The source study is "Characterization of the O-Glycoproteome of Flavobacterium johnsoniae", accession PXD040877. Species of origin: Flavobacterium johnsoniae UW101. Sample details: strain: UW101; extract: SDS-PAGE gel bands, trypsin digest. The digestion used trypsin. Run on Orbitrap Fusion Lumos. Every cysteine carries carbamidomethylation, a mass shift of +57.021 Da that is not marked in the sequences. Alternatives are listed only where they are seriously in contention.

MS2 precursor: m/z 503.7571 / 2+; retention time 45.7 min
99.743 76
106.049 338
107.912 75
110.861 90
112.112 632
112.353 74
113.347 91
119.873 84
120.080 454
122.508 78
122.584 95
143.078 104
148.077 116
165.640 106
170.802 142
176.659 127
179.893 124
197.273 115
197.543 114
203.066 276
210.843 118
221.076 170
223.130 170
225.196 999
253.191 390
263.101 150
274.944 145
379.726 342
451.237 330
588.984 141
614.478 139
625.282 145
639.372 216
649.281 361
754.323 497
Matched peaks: y1 +S (106.049); y2 +D (221.076); y6 (754.323); b2 +(+26.02)-IL (253.191); b5 +KEE (639.372); b7++ +FD (451.237); y2-H2O (203.066); a1 (112.112); a2 (225.196); int FD (263.101); F immonium (120.080)
Possible peptides:
1. (+26.02)-ILKEEFDS | 0.65
Measured neutral mass: 1005.500 Da